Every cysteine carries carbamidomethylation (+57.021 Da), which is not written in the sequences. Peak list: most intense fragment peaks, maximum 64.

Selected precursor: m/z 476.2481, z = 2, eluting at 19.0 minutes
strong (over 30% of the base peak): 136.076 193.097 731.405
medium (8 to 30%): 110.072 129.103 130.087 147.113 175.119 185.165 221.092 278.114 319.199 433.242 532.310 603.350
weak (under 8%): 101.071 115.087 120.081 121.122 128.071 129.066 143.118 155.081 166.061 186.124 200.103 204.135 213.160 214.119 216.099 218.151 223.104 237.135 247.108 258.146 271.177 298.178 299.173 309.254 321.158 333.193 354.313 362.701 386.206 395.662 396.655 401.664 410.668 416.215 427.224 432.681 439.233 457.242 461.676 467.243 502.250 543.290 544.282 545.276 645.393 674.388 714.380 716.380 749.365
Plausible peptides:
1. GYGAAVNTAK	99%
Modified residues: none; Molecular formula: C41H66N12O14; Intensity explained: 71%; Bond coverage: 8 of 9; Protein's organism: Homo sapiens
Ions assigned:
  193.097 a(2)
  136.076 imm(Y)
  731.405 y(8)
  129.103 y(1)-H2O
  221.092 b(2)
  532.310 y(5)
  433.242 y(4)
  147.113 y(1)
  278.114 b(3)
  603.350 y(6)
  130.087 y(1)-NH3
  319.199 y(3)
  200.103 internal-GAA
  218.151 y(2)
  674.388 y(7)
  186.124 internal-VN-CO
  101.071 internal-GA-CO
  216.099 internal-NT
  299.173 internal-GAAV
  214.119 internal-VN
  416.215 y(4)-NH3
  467.243 parent-H2O++
  258.146 y(5)-NH3++
  129.066 internal-GA
  714.380 y(8)-NH3
  386.206 internal-AVNT

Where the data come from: Organism: Homo sapiens. The fragments were produced by HCD.